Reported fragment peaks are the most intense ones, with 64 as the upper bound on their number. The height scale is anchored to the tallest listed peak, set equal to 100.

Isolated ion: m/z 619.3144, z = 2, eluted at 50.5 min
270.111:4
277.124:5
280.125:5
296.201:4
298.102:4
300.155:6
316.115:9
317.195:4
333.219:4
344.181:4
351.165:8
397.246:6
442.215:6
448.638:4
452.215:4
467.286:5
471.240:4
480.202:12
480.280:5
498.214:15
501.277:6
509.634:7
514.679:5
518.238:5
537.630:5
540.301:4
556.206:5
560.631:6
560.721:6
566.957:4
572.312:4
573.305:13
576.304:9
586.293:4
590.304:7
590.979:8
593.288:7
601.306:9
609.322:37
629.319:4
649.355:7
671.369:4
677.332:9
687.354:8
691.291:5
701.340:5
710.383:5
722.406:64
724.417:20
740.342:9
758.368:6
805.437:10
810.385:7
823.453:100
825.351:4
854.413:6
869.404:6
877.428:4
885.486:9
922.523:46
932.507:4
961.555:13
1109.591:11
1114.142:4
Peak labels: y4 480.28; y5 609.32; y6 722.41; y7 823.45; y8 922.52; b3 316.12; b6 629.32; y7-H2O 805.44; b3-H2O 298.10; b5-H2O 498.21; b7-H2O 740.34; internal-TIE 344.18
Top candidate: EGEVTIEFVSK
How sure: 99%
PTMs: none
Chemical formula: C55H88N12O20
Monoisotopic mass: 1236.6238 Da
Mass error: -7.7 ppm
Intensity explained: 48%
Bond coverage: 5 of 10
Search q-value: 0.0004
Measured neutral mass: 1236.614 Da

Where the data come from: Enzyme: trypsin. Spectra were acquired on timsTOF Pro.